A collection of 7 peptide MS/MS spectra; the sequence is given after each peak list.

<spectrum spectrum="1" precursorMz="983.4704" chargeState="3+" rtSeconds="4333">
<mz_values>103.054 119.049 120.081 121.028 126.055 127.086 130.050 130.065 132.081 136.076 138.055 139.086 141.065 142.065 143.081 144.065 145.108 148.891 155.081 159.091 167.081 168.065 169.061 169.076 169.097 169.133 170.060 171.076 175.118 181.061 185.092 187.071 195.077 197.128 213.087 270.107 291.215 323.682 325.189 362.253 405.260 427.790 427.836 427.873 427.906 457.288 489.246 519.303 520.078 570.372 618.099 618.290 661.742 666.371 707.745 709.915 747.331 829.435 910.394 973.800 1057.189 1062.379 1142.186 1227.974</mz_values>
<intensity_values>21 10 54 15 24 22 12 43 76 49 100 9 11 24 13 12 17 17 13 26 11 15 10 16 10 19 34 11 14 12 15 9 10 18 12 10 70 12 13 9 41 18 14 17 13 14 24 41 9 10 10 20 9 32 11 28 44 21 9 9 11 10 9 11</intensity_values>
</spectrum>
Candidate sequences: {"[+144.1021]-SEQEEYEAEGIAWEPVQYFNNK[+144.1021]": "90%"}
What each peak is: 120.08 (immonium F); 136.08 (immonium Y); 159.09 (immonium W); 291.22 (y(1)); 325.19 (internal PVQ); 405.26 (y(2)); 489.25 (b(3)); 519.30 (y(3)); 618.29 (b(4)); 666.37 (y(4)); 747.33 (b(5)); 829.44 (y(5)); 910.39 (b(6))

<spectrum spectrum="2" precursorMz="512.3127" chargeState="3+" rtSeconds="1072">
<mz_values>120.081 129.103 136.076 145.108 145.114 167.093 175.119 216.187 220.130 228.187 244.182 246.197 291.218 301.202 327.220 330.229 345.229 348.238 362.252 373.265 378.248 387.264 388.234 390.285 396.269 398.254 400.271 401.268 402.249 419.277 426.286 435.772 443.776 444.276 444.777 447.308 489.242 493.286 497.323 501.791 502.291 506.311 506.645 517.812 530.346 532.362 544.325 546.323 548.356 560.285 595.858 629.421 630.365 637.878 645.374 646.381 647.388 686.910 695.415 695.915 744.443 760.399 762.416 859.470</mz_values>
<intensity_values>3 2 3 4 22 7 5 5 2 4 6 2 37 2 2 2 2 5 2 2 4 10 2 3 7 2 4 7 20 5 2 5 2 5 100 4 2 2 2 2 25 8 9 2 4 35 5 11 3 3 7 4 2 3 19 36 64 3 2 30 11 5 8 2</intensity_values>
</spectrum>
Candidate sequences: {"[+144.1021]-VTVGK[+144.1021]DDIQK[+144.1021]": "99%"}
What each peak is: 216.19 (a(1)); 244.18 (b(1)); 291.22 (y(1)); 327.22 (b(2)-H2O); 330.23 (internal GK[+144.1021]); 345.23 (b(2)); 387.26 (b(5) 2+); 388.23 (internal K[+144.1021]D); 401.27 (y(2)-H2O); 402.25 (y(2)-NH3); 419.28 (y(2)); 426.29 (b(3)-H2O); 435.77 (b(6)-H2O 2+); 444.78 (b(6) 2+); 493.29 (b(7)-H2O 2+); 502.29 (b(7) 2+); 506.31 (parent-H2O 3+); 506.65 (parent-H2O 3+ isotope); 517.81 (y(6) 2+); 530.35 (internal TVGK[+144.1021]); 532.36 (y(3)); 544.33 (internal VGK[+144.1021]D); 546.32 (y(7) 2+); 560.29 (internal GK[+144.1021]DD); 595.86 (y(8) 2+); 630.37 (y(4)-NH3); 646.38 (y(9) 2+); 647.39 (y(4)); 762.42 (y(5))

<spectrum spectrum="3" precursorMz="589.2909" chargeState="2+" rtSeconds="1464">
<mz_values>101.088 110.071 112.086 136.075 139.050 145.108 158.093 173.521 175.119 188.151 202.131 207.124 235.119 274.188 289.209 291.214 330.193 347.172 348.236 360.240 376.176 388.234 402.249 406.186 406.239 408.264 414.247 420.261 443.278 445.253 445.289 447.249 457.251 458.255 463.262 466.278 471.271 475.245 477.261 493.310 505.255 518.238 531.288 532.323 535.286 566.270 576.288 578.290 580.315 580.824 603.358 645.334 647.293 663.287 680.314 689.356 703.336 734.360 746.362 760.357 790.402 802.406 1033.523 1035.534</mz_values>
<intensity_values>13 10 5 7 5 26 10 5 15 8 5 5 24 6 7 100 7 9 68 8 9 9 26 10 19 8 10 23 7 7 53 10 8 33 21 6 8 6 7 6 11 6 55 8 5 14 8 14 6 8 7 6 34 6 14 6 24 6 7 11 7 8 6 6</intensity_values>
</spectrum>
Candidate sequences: {"[+144.1021]-AC[+57.0215]VGDVQER": "99%"}
What each peak is: 112.09 (immonium R-NH3); 145.11 (cleaved tag); 158.09 (y(1)-NH3); 175.12 (y(1)); 188.15 (a(1)); 376.18 (b(2)); 447.25 (a(3)); 475.25 (b(3)); 531.29 (y(4)); 647.29 (b(5)); 703.34 (y(6)); 746.36 (b(6)); 802.41 (y(7))

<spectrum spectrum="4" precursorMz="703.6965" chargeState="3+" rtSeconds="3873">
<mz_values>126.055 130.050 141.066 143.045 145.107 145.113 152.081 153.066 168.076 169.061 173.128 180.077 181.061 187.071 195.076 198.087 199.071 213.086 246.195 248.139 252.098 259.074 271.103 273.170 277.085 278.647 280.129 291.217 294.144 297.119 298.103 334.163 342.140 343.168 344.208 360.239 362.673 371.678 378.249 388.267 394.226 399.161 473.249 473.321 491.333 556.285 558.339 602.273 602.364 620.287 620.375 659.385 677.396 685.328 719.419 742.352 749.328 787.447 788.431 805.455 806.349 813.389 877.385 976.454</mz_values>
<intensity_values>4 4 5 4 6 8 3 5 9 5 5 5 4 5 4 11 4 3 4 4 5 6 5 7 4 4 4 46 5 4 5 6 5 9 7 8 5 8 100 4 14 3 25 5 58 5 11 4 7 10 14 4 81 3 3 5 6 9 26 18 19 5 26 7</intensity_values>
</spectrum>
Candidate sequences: {"[+144.1021]-QAEM[+15.9949]EGAVQSIQGELSK[+144.1021]": "99%"}
What each peak is: 169.06 (internal EG-H2O); 187.07 (internal EG); 259.07 (internal EM[+15.9949]-H2O); 273.17 (b(1)); 277.09 (internal EM[+15.9949]); 291.22 (y(1)); 344.21 (b(2)); 360.24 (y(2)-H2O); 378.25 (y(2)); 394.23 (y(6)-H2O 2+); 473.25 (b(3)); 473.32 (y(3)-H2O); 491.33 (y(3)); 556.29 (b(4)-CH4SO); 602.27 (b(4)-H2O); 602.36 (y(4)-H2O); 620.29 (b(4)); 620.38 (y(4)); 659.39 (y(5)-H2O); 677.40 (y(5)); 685.33 (b(5)-CH4SO); 742.35 (b(6)-CH4SO); 749.33 (b(5)); 787.45 (y(6)-H2O); 788.43 (y(6)-NH3); 805.46 (y(6)); 806.35 (b(6)); 813.39 (b(7)-CH4SO); 877.39 (b(7)); 976.45 (b(8))

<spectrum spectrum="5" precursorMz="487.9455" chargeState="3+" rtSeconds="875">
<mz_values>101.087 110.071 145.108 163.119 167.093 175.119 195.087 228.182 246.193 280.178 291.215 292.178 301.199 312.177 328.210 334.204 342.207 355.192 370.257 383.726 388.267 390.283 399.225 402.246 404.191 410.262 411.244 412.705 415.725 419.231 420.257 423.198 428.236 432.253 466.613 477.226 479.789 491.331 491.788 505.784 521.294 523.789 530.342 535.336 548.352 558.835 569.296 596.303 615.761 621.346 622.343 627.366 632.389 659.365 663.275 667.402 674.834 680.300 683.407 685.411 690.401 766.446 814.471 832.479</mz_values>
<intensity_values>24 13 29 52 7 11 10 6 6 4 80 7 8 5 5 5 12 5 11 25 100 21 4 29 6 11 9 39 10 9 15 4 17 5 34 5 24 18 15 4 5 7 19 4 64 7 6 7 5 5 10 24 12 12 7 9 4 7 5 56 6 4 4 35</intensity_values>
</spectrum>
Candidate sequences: {"[+144.1021]-HK[+144.1021]EM[+15.9949]PFPK[+144.1021]": "99%"}
What each peak is: 110.07 (immonium H); 145.11 (cleaved tag); 291.22 (y(1)); 342.21 (b(3) 2+); 370.26 (y(2)-H2O); 388.27 (y(2)); 415.73 (b(4) 2+); 466.61 (parent-CH4SO 3+); 535.34 (y(3)); 632.39 (y(4)); 683.41 (b(3)); 766.45 (b(4)-CH4SO)

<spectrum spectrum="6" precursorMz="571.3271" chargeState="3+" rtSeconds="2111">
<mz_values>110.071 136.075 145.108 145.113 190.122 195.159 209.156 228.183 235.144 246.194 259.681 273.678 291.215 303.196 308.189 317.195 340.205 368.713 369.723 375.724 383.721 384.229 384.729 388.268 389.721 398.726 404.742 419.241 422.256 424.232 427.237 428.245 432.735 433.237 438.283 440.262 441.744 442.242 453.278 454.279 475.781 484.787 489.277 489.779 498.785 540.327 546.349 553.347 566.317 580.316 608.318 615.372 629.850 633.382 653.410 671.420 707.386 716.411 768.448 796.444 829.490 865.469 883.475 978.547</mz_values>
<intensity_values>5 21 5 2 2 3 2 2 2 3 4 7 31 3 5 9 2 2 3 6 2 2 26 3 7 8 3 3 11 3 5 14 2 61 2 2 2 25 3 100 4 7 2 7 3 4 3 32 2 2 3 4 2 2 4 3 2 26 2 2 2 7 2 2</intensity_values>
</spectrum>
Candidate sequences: {"[+144.1021]-K[+144.1021]ESYSIYVYK[+144.1021]": "99%"}
What each peak is: 136.08 (immonium Y); 145.11 (cleaved tag); 209.16 (b(1) 2+); 273.68 (b(2) 2+); 291.22 (y(1)); 308.19 (b(3)-H2O 2+); 317.20 (b(3) 2+); 389.72 (b(4)-H2O 2+); 398.73 (b(4) 2+); 433.24 (b(5)-H2O 2+); 442.24 (b(5) 2+); 454.28 (y(2)); 489.78 (b(6)-H2O 2+); 498.79 (b(6) 2+); 546.35 (b(2)); 553.35 (y(3)); 580.32 (b(7) 2+); 615.37 (b(3)-H2O); 629.85 (b(8) 2+); 633.38 (b(3)); 716.41 (y(4)); 768.45 (a(4)); 796.44 (b(4)); 829.49 (y(5)); 865.47 (b(5)-H2O); 883.48 (b(5)); 978.55 (b(6)-H2O)

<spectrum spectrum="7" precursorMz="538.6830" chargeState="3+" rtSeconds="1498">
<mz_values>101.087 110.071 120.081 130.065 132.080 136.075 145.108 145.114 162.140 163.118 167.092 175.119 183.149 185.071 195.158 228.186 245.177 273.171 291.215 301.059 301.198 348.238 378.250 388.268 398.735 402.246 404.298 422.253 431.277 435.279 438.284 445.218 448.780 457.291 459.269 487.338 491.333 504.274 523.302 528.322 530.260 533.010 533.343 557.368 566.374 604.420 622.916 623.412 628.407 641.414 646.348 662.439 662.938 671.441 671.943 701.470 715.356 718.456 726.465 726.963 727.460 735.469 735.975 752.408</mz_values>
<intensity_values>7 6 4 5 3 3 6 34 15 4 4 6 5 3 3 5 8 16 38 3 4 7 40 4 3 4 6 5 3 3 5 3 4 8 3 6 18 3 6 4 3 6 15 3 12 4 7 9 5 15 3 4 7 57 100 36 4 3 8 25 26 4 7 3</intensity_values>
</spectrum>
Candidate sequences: {"[+144.1021]-QPIGTK[+144.1021]PLISK[+144.1021]": "99%"}
What each peak is: 245.18 (a(1)); 273.17 (b(1)); 291.22 (y(1)); 378.25 (y(2)); 431.28 (internal GTK[+144.1021]); 448.78 (b(6)-NH3 2+); 457.29 (b(6) 2+); 487.34 (y(6) 2+); 491.33 (y(3)); 523.30 (b(4)-NH3); 533.01 (parent-NH3 3+); 557.37 (y(8)-H2O 2+); 566.37 (y(8) 2+); 604.42 (y(4)); 622.92 (y(9) 2+); 623.41 (y(9) 2+ isotope); 641.41 (internal PIGTK[+144.1021]); 662.44 (y(10)-H2O 2+); 671.44 (y(10) 2+); 701.47 (y(5))

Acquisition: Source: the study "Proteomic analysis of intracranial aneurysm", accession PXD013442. The sample is from Homo sapiens. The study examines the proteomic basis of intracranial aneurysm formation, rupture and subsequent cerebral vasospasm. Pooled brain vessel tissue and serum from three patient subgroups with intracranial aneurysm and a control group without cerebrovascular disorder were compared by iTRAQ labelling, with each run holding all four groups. The protease here was trypsin. Recorded with HCD fragmentation (instrument: LTQ Orbitrap).